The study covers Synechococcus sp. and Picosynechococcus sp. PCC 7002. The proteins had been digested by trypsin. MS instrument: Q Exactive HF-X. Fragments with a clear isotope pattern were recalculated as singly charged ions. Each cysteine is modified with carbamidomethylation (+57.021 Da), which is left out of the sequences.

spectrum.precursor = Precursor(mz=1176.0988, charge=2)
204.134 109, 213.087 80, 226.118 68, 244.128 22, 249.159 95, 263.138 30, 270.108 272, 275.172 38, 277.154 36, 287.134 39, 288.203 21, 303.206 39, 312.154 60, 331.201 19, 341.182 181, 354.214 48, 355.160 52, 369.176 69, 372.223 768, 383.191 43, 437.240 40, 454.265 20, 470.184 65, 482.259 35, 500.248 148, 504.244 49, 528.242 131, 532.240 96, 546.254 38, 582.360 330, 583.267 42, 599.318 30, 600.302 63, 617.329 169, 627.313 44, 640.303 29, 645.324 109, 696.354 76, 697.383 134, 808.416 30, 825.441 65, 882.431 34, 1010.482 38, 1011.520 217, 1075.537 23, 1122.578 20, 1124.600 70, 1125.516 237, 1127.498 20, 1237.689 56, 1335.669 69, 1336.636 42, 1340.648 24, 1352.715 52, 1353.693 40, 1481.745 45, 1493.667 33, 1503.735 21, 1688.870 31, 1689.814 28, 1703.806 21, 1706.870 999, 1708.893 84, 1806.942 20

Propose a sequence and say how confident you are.
- YIGPDVPQEDLLWQDPIPAGK (99%)

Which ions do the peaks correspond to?
y2 at 204.134 | y3 at 275.172 | y4 at 372.223 | y6 at 582.360 | y7 at 697.383 | y8 at 825.441 | y9 at 1011.520 | y10 at 1124.600 | y11 at 1237.689 | y12 at 1352.715 | y13 at 1481.745 | y15 at 1706.870 | b2 at 277.154 | b5 at 546.254 | b6 at 645.324 | b12 at 1340.648 | y4-H2O at 354.214 | y8-NH3 at 808.416 | y12-NH3 at 1335.669 | y15-H2O at 1688.870 | b5-H2O at 528.242 | b6-H2O at 627.313 | a2 at 249.159 | a6 at 617.329 | int(PD) at 213.087 | int(PQ) at 226.118 | int(GPD) at 270.108 | int(PDV) at 312.154 | int(PQE) at 355.160 | int(GPDV) at 369.176 | int(IGPD) at 383.191 | int(PQED) at 470.184 | int(PQEDL) at 583.267 | int(PQEDLL) at 696.354

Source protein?
Catalase-peroxidase (katG, B1XK45, Picosynechococcus sp.), residues 425 to 445.

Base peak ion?
The peak at m/z 1706.870 comes from y15, that is, the last 15 residues (PQEDLLWQDPIPAGK), charge 1+.

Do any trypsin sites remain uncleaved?
No, none.